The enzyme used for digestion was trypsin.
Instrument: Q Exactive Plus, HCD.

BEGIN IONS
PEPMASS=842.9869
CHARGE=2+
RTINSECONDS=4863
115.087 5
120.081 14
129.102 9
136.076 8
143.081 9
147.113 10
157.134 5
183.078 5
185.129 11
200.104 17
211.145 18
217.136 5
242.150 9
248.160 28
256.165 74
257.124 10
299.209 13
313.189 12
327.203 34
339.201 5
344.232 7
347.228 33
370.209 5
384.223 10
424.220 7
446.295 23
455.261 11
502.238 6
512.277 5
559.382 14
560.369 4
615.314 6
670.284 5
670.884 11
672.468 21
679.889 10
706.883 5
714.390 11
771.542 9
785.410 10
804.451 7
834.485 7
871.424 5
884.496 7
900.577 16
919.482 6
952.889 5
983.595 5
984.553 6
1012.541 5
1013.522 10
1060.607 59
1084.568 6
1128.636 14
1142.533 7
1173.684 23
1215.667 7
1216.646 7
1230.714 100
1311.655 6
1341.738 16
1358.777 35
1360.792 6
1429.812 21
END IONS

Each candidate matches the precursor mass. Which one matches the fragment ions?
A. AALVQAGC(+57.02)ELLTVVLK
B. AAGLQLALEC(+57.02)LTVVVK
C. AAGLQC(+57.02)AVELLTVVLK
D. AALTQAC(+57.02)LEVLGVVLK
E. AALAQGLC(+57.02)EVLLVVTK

Choice E (AALAQGLC(+57.02)EVLLVVTK).

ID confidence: confident, 99%
Fragment annotation: a2 (115.087), y1-H2O (129.102), b2 (143.081), y1 (147.113), int(AL-CO) (157.134), int(AL) (185.129), int(AQ) (200.104), y2 (248.160), b3 (256.165), int(AQG) (257.124), a4 (299.209), int(LAQ) (313.189), b4 (327.203), y3 (347.228), int(LAQG) (370.209), int(ALAQ) (384.223), y4 (446.295), b5 (455.261), y5 (559.382), y12-H2O(2+) (670.884), y6 (672.468), y12(2+) (679.889), y8 (900.577), y9 (1060.607), y10 (1173.684), y11 (1230.714), y12-NH3 (1341.738), y12 (1358.777), y13 (1429.812)